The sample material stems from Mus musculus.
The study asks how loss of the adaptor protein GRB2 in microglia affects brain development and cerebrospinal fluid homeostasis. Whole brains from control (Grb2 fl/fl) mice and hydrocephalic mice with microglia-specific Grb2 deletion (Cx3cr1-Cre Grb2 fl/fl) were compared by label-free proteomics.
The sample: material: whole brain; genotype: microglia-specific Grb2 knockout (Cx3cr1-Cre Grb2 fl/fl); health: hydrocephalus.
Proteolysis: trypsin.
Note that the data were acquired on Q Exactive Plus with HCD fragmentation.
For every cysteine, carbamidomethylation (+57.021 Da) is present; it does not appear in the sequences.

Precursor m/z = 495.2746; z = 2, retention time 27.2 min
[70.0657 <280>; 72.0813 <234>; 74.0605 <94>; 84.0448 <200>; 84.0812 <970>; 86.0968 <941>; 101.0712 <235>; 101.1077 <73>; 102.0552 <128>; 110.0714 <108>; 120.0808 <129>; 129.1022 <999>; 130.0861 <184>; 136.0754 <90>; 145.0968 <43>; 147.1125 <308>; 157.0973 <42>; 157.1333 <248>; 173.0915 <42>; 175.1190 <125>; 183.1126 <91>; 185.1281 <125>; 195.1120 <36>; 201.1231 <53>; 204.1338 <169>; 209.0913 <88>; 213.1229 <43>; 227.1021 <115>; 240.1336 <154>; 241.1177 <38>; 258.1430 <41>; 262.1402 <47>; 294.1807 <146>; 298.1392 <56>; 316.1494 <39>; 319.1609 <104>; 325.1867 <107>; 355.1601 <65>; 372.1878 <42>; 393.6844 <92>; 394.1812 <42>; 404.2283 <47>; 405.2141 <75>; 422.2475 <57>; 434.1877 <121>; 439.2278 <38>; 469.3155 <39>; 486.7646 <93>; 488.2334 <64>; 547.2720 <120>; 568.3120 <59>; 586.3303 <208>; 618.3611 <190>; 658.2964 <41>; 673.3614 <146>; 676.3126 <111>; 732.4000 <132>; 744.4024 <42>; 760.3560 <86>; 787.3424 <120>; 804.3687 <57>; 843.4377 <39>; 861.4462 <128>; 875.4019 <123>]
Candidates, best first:
  KENPVQFK | almost certain
Elemental formula: C45H72N12O13
Calculated monoisotopic mass: 988.5342 Da
Cleavages seen: 6 of 7
Protein: Ezrin (Ezr, P26040)
Location: 72-79
Ion assignments: 70.0657 imm. P, 72.0813 imm. V, 84.0448 imm. E-H2O, 84.0812 imm. K-NH3, 101.0712 imm. Q, 101.1077 a1, 102.0552 imm. E, 120.0808 imm. F, 129.1022 y1-H2O, 130.0861 y1-NH3, 147.1125 y1, 240.1336 b2-H2O, 241.1177 b2-NH3, 258.1430 b2, 294.1807 y2, 325.1867 int(PVQ), 355.1601 b3-NH3, 372.1878 b3, 404.2283 y3-H2O, 405.2141 y3-NH3, 439.2278 int(NPVQ), 486.7646 precursor-NH3 2+, 568.3120 b5, 618.3611 y5, 732.4000 y6, 843.4377 b7, 861.4462 y7